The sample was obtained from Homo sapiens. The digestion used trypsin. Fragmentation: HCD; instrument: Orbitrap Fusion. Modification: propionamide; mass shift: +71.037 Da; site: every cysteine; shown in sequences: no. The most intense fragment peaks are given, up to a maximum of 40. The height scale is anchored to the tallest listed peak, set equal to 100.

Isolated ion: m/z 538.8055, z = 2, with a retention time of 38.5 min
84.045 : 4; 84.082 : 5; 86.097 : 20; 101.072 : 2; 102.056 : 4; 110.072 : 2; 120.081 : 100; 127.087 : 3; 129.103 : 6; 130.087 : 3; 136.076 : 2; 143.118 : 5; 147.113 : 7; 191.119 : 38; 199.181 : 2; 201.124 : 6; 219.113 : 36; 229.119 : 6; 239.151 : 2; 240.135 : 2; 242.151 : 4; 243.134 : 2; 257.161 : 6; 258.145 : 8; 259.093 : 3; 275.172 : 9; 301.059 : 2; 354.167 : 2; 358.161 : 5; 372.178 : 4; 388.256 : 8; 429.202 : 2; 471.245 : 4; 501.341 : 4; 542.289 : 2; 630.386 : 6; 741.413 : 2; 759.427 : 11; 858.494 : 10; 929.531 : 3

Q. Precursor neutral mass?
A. 1075.596 Da, calculated as (m/z − 1.00728) × 2.

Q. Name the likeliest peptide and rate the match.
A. {"FAVEEIIQK": "99%"}

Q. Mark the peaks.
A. 84.045 -> E-H2O immonium; 84.082 -> K-NH3 immonium; 86.097 -> L/I immonium; 101.072 -> Q immonium; 102.056 -> E immonium; 120.081 -> F immonium; 129.103 -> y1-H2O; 130.087 -> y1-NH3; 147.113 -> y1; 191.119 -> a2; 201.124 -> internal-VE-CO; 219.113 -> b2; 229.119 -> internal-VE; 242.151 -> internal-IQ; 243.134 -> internal-EI; 257.161 -> y2-H2O; 258.145 -> y2-NH3; 259.093 -> internal-EE; 275.172 -> y2; 354.167 -> internal-EEI-H2O; 358.161 -> internal-VEE; 372.178 -> internal-EEI; 388.256 -> y3; 429.202 -> internal-AVEE; 471.245 -> internal-VEEI; 501.341 -> y4; 630.386 -> y5; 741.413 -> y6-H2O; 759.427 -> y6; 858.494 -> y7; 929.531 -> y8

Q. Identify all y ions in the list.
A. y1, y2, y3, y4, y5, y6, y7 and y8.

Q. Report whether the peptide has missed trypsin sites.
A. No, none.

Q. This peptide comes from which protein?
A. Latexin (LXN, Q9BS40), residues 56 to 64.